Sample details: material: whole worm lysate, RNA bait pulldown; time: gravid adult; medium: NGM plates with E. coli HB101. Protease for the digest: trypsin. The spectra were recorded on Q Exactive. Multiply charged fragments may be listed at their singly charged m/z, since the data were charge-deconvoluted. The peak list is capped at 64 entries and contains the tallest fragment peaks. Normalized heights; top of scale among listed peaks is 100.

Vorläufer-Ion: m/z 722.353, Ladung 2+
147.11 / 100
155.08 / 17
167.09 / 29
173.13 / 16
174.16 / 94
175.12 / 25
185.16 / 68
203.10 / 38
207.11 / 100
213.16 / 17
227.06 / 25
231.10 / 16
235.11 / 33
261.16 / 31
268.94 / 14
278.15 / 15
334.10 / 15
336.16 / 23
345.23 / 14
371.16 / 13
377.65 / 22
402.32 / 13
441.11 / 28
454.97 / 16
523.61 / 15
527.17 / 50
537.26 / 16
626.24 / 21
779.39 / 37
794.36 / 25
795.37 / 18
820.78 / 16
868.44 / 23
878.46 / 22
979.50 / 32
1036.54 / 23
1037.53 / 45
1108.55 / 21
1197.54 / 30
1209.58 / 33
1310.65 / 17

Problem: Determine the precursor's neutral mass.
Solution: Using (m/z − 1.00728) × 2, the mass is 1442.691 Da.

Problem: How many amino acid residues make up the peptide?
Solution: 12 residues in total.

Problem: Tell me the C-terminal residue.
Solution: K = lysine.

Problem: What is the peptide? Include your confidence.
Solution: YATETVEIEFNK
Est. probability: 0.99
Competing matches: -

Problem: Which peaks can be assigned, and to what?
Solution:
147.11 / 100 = y1
155.08 / 17 = ?
167.09 / 29 = ?
173.13 / 16 = ?
174.16 / 94 = ?
175.12 / 25 = ?
185.16 / 68 = ?
203.10 / 38 = ?
207.11 / 100 = a2
213.16 / 17 = ?
227.06 / 25 = ?
231.10 / 16 = ?
235.11 / 33 = b2
261.16 / 31 = y2
268.94 / 14 = ?
278.15 / 15 = ?
334.10 / 15 = ?
336.16 / 23 = b3
345.23 / 14 = ?
371.16 / 13 = ?
377.65 / 22 = ?
402.32 / 13 = ?
441.11 / 28 = ?
454.97 / 16 = ?
523.61 / 15 = ?
527.17 / 50 = ?
537.26 / 16 = y4
626.24 / 21 = ?
779.39 / 37 = y6
794.36 / 25 = b7
795.37 / 18 = ?
820.78 / 16 = ?
868.44 / 23 = ?
878.46 / 22 = y7
979.50 / 32 = y8
1036.54 / 23 = ?
1037.53 / 45 = ?
1108.55 / 21 = y9
1197.54 / 30 = ?
1209.58 / 33 = y10
1310.65 / 17 = ?

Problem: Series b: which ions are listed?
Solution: b2, b3 and b7.